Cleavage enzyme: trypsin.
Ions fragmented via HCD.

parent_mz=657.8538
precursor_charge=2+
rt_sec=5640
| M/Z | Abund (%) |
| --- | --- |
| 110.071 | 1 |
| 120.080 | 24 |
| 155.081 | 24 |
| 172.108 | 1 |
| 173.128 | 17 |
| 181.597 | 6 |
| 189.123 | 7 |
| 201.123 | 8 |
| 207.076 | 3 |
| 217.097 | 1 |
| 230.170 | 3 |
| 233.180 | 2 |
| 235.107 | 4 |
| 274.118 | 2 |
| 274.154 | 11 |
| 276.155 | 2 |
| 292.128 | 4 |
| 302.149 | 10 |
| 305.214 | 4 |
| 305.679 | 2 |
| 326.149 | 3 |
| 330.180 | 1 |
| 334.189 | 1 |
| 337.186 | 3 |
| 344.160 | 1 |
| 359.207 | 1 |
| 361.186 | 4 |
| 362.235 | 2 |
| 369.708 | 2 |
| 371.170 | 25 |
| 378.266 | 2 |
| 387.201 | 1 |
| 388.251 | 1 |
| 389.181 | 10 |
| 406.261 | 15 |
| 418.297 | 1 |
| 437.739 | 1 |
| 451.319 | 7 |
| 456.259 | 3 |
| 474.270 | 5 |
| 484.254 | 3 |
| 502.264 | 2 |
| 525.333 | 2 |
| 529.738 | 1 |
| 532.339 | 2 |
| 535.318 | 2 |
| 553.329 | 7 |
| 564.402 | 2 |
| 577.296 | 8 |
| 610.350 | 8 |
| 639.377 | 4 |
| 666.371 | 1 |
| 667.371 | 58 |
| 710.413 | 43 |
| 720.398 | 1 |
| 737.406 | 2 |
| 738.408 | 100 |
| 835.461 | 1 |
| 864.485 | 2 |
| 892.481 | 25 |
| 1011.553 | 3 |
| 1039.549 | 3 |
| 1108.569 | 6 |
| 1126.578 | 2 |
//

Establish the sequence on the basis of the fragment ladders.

In neutral form, the 2+ precursor at m/z 657.8538 has a mass of 1313.693 Da.

y series, read from the C-terminus, starting from water plus a proton (19.018):
y2 189.123: +170.105 = a gap (could be A + V, or G + L/I, in either order)
y3 276.155: +87.032 = S
y 577.296: +301.141 = an unresolved gap
From the last y ion to the intact peptide (MH+): 737.40 = an unresolved gap

b ladder as read from the N-terminus, with a proton (1.007) as the base:
b1 406.261: +405.254 = T with the terminal +304.21
b2 553.329: +147.068 = F
b3 610.350: +57.021 = G
b4 667.371: +57.021 = G
b5 738.408: +71.037 = A
b6 835.461: +97.053 = P
b7 892.481: +57.020 = G
b8 1039.549: +147.068 = F
b9 1126.578: +87.029 = S
Going from the last b ion to the whole peptide (MH+ minus water): 170.11 = a gap (could be A + V, or G + L/I, in either order)

Reading, N- to C-terminus: [+304.2071]-TFGGAPGFS{170.105} (unresolved stretches are given as masses).

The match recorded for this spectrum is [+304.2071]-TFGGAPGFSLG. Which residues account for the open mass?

LG weighs 170.106, for the gap of 170.105.
Whole peptide: calculated 1313.694 Da, measured 1313.693.

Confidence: secure
Peak identities: 189.123 y2+, 276.155 y3+, 577.296 y6+, 406.261 b1+, 553.329 b2+, 610.350 b3+, 667.371 b4+, 738.408 b5+, 835.461 b6+, 892.481 b7+, 1039.549 b8+, 1126.578 b9+, 535.318 b2-H2O+, 720.398 b5-H2O+, 1108.569 b9-H2O+, 378.266 a1+, 525.333 a2+, 639.377 a4+, 710.413 a5+, 864.485 a7+, 1011.553 a8+, 155.081 internal PG, 173.128 internal SL-CO, 201.123 internal SL, 217.097 internal FS-H2O, 235.107 internal FS, 274.118 internal GFS-H2O, 292.128 internal GFS, 302.149 internal PGF, 389.181 internal PGFS, 502.264 internal PGFSL, 120.080 imm F, 305.214 intact tag